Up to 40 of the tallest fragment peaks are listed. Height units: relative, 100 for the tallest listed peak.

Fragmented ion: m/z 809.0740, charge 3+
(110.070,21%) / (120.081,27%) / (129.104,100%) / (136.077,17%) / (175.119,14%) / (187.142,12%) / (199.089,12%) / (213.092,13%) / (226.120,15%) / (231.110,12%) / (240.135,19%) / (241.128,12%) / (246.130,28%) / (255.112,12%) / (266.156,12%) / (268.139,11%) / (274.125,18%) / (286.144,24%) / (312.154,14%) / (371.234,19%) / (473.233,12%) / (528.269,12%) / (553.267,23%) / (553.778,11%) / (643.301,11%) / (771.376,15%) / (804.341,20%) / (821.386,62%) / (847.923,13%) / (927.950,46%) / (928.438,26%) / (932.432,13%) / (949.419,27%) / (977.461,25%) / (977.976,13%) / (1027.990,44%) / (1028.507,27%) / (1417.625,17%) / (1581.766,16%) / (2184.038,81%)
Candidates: {"IKETVC[+57.0215]IFTLDRQPGNC[+57.0215]AFR": "99%"}
Modifications: carbamidomethylation on C6 and carbamidomethylation on C17; Precursor mass error: -1.7 ppm; Explained intensity: 53%; Backbone bonds with an ion: 11 of 19; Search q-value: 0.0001; Measured neutral mass: 2424.200 Da
Assignments:
F immonium: 120.081
y1: 175.119
int. QP: 226.120
int. C[+57.0215]I-CO: 246.130
int. C[+57.0215]I: 274.125
b3: 371.234
y9^2+: 553.267
y19^3+: 771.376
y7-NH3: 804.341
y7: 821.386
y14^2+: 847.923
y15^2+: 927.950
y8: 949.419
y16^2+: 977.461
y17^2+: 1027.990
y13: 1581.766
y18: 2184.038

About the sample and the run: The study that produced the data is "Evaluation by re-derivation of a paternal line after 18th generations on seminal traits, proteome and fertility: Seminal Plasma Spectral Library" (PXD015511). Biological source: Oryctolagus cuniculus. The study asks whether 18 generations of selection for daily weight gain in a paternal rabbit line changed semen traits, the seminal plasma and sperm proteome, and fertility, by comparing two groups re-derived from vitrified embryos. These runs form a spectral library: a pool of seminal plasma from both groups, split into gel slices and run in data-dependent mode to support later SWATH quantification. Conditions of this sample: strain: paternal line R; material: seminal plasma; extract: 1D SDS-PAGE gel slices, in-gel trypsin digest. Proteolytic enzyme: trypsin. Data were collected on TripleTOF 5600.